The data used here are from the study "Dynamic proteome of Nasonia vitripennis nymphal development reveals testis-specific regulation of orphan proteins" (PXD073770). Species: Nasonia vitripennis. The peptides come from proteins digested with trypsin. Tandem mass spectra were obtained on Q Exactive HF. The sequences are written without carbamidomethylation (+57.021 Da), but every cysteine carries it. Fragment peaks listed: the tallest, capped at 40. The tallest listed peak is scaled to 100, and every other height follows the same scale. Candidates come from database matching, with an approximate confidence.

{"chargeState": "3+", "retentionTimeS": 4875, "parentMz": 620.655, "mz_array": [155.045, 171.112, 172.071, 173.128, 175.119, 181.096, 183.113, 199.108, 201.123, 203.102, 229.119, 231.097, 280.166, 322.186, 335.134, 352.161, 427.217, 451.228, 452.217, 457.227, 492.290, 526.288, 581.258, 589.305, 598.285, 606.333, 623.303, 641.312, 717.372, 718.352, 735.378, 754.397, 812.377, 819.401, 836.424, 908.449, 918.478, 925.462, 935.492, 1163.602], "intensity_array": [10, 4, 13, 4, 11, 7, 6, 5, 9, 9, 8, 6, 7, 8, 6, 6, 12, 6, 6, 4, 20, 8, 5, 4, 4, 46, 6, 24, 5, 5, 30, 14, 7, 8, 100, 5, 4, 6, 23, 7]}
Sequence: GNPTVEVDLVTENGLFR
Assignment confidence: very high
Mods: none
Theoretical neutral mass: 1858.9425 Da
Precursor neutral mass: 1858.943 Da
Annotation:
mz,ion
175.12,y1
322.19,y2
492.29,y4
606.33,y5
735.38,y6
836.42,y7
935.49,y8
1163.60,y10
172.07,b2
598.29,b6
812.38,b8
925.46,b9
589.31,y5-NH3
717.37,y6-H2O
718.35,y6-NH3
819.40,y7-NH3
155.05,b2-NH3
352.16,b4-H2O
451.23,b5-H2O
452.22,b5-NH3
581.26,b6-NH3
171.11,internal GL
173.13,internal TV-CO
181.10,internal PT-H2O
183.11,internal TV-H2O
199.11,internal PT
201.12,internal TV
203.10,internal TE-CO
229.12,internal VE
231.10,internal TE
427.22,internal PTVE
457.23,internal EVDL
526.29,internal PTVEV
641.31,internal PTVEVD